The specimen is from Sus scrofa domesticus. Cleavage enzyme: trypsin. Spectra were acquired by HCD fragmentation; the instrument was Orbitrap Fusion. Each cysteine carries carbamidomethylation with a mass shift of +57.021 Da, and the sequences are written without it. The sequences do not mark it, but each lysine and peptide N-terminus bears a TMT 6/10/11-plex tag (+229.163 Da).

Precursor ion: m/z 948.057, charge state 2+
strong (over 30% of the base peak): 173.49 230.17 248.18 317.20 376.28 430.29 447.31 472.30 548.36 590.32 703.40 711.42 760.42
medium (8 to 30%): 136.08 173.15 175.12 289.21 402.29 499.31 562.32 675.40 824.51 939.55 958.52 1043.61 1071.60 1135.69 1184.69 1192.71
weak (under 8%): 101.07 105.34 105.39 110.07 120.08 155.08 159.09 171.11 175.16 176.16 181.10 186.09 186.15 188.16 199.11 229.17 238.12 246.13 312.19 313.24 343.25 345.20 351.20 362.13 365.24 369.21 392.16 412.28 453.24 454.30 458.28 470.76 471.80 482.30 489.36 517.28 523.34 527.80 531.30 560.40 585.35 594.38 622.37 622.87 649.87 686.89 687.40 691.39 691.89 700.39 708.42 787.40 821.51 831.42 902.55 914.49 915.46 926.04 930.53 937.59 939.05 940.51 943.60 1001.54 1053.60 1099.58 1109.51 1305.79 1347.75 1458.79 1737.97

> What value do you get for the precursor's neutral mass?
With 1.00728 as the proton mass, (m/z − 1.00728) × 2 = 1894.099 Da.

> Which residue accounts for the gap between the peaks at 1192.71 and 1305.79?
The residue matching the gap of 113.08 is leucine or isoleucine (L/I), residue mass 113.08.

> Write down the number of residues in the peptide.
Its length is 13 residues.

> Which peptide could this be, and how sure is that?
{"SLCLGPTLIYTAK": "99%"}

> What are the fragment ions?
230.17,tag ion
590.32,b3
376.28,y1
711.42,y4
317.20,b1
760.42,b5
703.40,b4
447.31,y2
548.36,y3
430.29,b2
1192.71,y9
562.32,a3
824.51,y5
675.40,a4
1071.60,b8
958.52,b7
1135.69,y8
136.08,imm. Y
402.29,a2
1184.69,b9
289.21,a1
1043.61,a8
939.55,precursor-H2O++ isotope
1305.79,y10
937.59,y6
939.05,precursor-H2O++
1053.60,b8-H2O
940.51,b7-H2O
1347.75,b10
930.53,a7
312.19,int. PTL
369.21,int. LGPT
155.08,int. GP
171.11,int. LG
199.11,int. PT
412.28,b2-H2O
181.10,int. PT-H2O